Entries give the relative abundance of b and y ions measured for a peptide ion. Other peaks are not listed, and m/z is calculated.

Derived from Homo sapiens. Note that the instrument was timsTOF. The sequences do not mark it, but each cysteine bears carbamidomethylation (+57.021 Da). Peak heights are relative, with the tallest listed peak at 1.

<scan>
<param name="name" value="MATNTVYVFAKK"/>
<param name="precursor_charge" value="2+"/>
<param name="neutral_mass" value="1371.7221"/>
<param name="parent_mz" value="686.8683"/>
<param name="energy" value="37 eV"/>
<mzs>203.085 304.133 418.175 955.561 1069.604 1170.652</mzs>
<intensities>1.00 0.94 0.54 0.40 0.49 0.33</intensities>
<ion>"b2" "b3" "b4" "y8" "y9" "y10"</ion>
</scan>

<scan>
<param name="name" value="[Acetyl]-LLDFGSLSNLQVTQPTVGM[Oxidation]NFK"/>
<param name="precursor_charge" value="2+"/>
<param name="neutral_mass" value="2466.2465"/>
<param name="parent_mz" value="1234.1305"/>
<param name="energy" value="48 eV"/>
<mzs>384.213 408.224 531.281 555.260 588.303 612.281 675.335 711.349 788.419 812.397 875.451 909.450 1037.508 1102.578 1138.556 1230.636 1237.625 1329.705 1365.683 1430.753 1478.767 1558.811 1679.842</mzs>
<intensities>0.58 0.44 0.59 0.30 0.63 1.00 0.34 0.56 0.33 0.57 0.34 0.37 0.33 0.25 0.34 0.38 0.23 0.41 0.37 0.21 0.35 0.32 0.25</intensities>
<ion>"b3" "y3" "b4" "y4" "b5" "y5" "b6" "y6" "b7" "y7" "b8" "y8" "y9" "b10" "y10" "b11" "y11" "b12" "y12" "b13" "y13" "b14" "y15"</ion>
</scan>

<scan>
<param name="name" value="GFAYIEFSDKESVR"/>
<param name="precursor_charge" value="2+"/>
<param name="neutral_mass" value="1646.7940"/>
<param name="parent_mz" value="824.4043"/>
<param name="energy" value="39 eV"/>
<mzs>274.187 276.134 439.198 490.262 618.357 681.324 733.384 820.416 828.393 967.484 1030.452 1096.527 1158.547 1209.611 1287.589 1473.690</mzs>
<intensities>0.96 0.40 0.40 0.96 0.81 0.83 0.64 0.73 0.68 0.45 0.97 0.45 0.74 0.29 1.00 0.60</intensities>
<ion>"y2" "b3" "b4" "y4" "y5" "b6" "y6" "y7" "b7" "y8" "b9" "y9" "b10" "y10" "b11" "b13"</ion>
</scan>

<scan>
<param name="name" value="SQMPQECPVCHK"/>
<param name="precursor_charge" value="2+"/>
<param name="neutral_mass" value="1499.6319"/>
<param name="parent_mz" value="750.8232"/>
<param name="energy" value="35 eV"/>
<mzs>216.098 347.138 444.202 640.324 701.292 1057.444 1057.455 1154.508</mzs>
<intensities>0.99 0.84 0.80 0.90 0.80 1.00 0.88 0.87</intensities>
<ion>"b2" "b3" "y3" "y5" "b6" "b9" "y8" "y9"</ion>
</scan>

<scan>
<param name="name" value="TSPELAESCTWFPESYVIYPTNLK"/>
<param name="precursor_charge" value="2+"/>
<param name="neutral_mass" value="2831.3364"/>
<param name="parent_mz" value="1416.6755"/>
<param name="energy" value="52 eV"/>
<mzs>572.340 728.346 735.404 848.488 947.556 975.409 1076.456 1197.651 1262.536 1409.604</mzs>
<intensities>0.64 0.39 0.42 0.46 0.88 0.41 1.00 0.26 0.35 0.28</intensities>
<ion>"y5" "b7" "y6" "y7" "y8" "b9" "b10" "y10" "b11" "b12"</ion>
</scan>

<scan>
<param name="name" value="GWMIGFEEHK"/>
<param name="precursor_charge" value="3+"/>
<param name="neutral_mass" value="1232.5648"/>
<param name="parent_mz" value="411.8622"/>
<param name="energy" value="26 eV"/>
<mzs>244.108 284.172 373.677 413.214 430.219 542.257 746.347 859.431</mzs>
<intensities>0.79 0.45 0.69 0.54 1.00 0.33 0.36 0.28</intensities>
<ion>"b2" "y2" "y6²⁺" "y3" "y7²⁺" "y4" "y6" "y7"</ion>
</scan>

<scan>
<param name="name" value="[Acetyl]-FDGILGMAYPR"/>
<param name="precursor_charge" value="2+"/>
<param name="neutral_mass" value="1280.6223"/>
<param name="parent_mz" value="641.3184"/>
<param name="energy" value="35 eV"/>
<mzs>272.172 305.113 362.135 435.235 475.219 506.272 588.303 637.313 645.324 694.334 776.365 807.418 847.402 920.502 977.524 1092.551</mzs>
<intensities>0.15 0.23 1.00 0.18 0.17 0.35 0.06 0.23 0.11 0.90 0.10 0.75 0.09 0.14 0.29 0.25</intensities>
<ion>"y2" "b2" "b3" "y3" "b4" "y4" "b5" "y5" "b6" "y6" "b7" "y7" "b8" "y8" "y9" "y10"</ion>
</scan>

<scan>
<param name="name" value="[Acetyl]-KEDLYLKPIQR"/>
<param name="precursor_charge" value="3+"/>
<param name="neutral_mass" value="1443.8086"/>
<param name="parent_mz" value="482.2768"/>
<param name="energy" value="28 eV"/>
<mzs>257.161 300.155 303.178 415.182 416.262 513.314 515.284 515.824 528.266 573.338 637.859 641.409 691.330 754.493 804.414 917.557 932.509</mzs>
<intensities>0.44 0.21 0.37 0.39 0.37 1.00 0.09 0.37 0.43 0.33 0.37 0.60 0.26 0.21 0.32 0.21 0.11</intensities>
<ion>"y4²⁺" "b2" "y2" "b3" "y3" "y4" "b8²⁺" "y8²⁺" "b4" "y9²⁺" "y10²⁺" "y5" "b5" "y6" "b6" "y7" "b7"</ion>
</scan>

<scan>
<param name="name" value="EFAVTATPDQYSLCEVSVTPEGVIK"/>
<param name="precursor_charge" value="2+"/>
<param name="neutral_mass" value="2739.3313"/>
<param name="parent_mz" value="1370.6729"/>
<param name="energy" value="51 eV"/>
<mzs>416.287 548.271 619.309 642.382 720.356 743.430 929.530 932.436 1223.558 1310.590</mzs>
<intensities>0.42 0.55 0.77 0.22 0.34 0.69 0.21 1.00 0.41 0.34</intensities>
<ion>"y4" "b5" "b6" "y6" "b7" "y7" "y9" "b9" "b11" "b12"</ion>
</scan>